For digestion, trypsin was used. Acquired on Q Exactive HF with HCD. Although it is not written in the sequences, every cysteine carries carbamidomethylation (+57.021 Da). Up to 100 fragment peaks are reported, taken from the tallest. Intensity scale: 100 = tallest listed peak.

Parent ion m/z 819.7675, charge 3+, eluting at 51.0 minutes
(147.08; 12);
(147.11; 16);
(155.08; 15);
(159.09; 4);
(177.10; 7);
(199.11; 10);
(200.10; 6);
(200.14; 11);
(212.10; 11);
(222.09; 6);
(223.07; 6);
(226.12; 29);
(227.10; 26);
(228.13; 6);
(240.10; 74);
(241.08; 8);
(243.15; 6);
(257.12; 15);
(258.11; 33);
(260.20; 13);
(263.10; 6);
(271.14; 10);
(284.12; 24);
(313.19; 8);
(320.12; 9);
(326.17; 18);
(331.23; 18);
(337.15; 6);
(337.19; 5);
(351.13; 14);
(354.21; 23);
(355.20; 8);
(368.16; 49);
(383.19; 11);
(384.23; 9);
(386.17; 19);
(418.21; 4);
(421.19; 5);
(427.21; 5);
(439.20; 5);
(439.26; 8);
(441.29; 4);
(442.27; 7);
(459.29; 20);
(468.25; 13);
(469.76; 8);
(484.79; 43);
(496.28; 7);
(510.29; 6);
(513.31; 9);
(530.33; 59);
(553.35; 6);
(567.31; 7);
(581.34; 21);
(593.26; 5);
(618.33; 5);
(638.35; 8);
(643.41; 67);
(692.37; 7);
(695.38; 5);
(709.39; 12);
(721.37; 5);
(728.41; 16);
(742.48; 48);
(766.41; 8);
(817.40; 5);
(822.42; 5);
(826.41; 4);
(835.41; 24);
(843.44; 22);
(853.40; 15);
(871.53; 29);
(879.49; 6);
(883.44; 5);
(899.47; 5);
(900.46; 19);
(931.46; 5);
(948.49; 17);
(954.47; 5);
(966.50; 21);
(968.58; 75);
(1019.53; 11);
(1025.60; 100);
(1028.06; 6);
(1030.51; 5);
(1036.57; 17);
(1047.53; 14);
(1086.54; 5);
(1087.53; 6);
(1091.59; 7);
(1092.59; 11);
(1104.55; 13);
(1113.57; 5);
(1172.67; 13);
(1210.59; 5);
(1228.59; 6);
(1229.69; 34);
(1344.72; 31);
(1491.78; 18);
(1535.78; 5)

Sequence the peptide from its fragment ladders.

For the precursor at m/z 819.7675 in charge state 3+, the neutral mass is 2456.281 Da.

Take water plus a proton (19.018) as the start and read the y series from the C-terminus:
y1 147.11: +128.09 = K
y2 260.20: +113.09 = L/I
y3 331.23: +71.03 = A
y4 459.29: +128.06 = Q
y5 530.33: +71.04 = A
y6 643.41: +113.08 = L/I
y7 742.48: +99.07 = V
y8 871.53: +129.05 = E
y9 968.58: +97.05 = P
y10 1025.60: +57.02 = G
y11 1172.67: +147.07 = F
y12 1229.69: +57.02 = G
y13 1344.72: +115.03 = perhaps D
y14 1491.78: +147.06 = F
From the last y ion to the intact peptide (MH+): 965.51 = a stretch of undetermined residues

The b ions, taken from the N-terminus, build up from a proton (1.007):
b2 258.11: +257.10 = possibly A + W, or C(+57.02) + P, or E + Q (order not shown)
b3 386.17: +128.06 = Q
b(n) 966.50: +580.33 = a stretch of undetermined residues
b(n) 1113.57: +147.07 = F
b(n) 1228.59: +115.02 = perhaps D

These steps get as far as [257.10]Q[580.33]F[115.02]GFGPEVLAQALK, leaving the gaps open. Read L as L or I.

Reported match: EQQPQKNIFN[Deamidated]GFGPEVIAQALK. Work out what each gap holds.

The gap of 257.10 is EQ, calculated 257.101.
The gap of 580.33 is PQKNI, calculated 580.333.
The gap of 115.02 is N[Deamidated], calculated 115.027.
Peptide mass: 2456.270 Da (calculated).

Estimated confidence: 99%
Ion assignments:
- 1025.60: y10
- 968.58: y9
- 240.10: b2-H2O
- 643.41: y6
- 530.33: y5
- 368.16: b3-H2O
- 742.48: y7
- 484.79: y9^2
- 1229.69: y12
- 258.11: b2
- 1344.72: y13
- 226.12: int QP
- 871.53: y8
- 227.10: int PE
- 835.41: b7-H2O
- 284.12: int GPE
- 354.21: int PQK
- 581.34: int PQKNI
- 966.50: b8
- 459.29: y4
- 386.17: b3
- 331.23: y3
- 326.17: int PEV
- 1491.78: y14
- 1036.57: y19^2
- 948.49: b8-H2O
- 728.41: int PQKNIF
- 147.11: y1
- 155.08: int GP
- 257.12: int QQ
- 468.25: int PQKN
- 1172.67: y11
- 260.20: y2
- 200.14: int NI-CO
- 383.19: int GPEV
- 271.14: int AQA
- 199.11: int PE-CO
- 320.12: int FN[Deamidated]G
- 513.31: y10^2
- 241.08: b2-NH3
- 638.35: int PEVIAQ
- 439.26: int PEVI
- 313.19: int IAQ
- 1091.59: y20-H2O^2
- 442.27: y4-NH3
- 1028.06: y19-NH3^2
- 243.15: int KN
- 228.13: int NI
- 263.10: int FN[Deamidated]
- 200.10: int AQ
- 1228.59: b10
- 510.29: int PEVIA
- 721.37: b6-H2O
- 427.21: b7^2
- 1113.57: b9
- 1210.59: b10-H2O
- 593.26: b5-H2O
- 418.21: b7-H2O^2
- 441.29: y4-H2O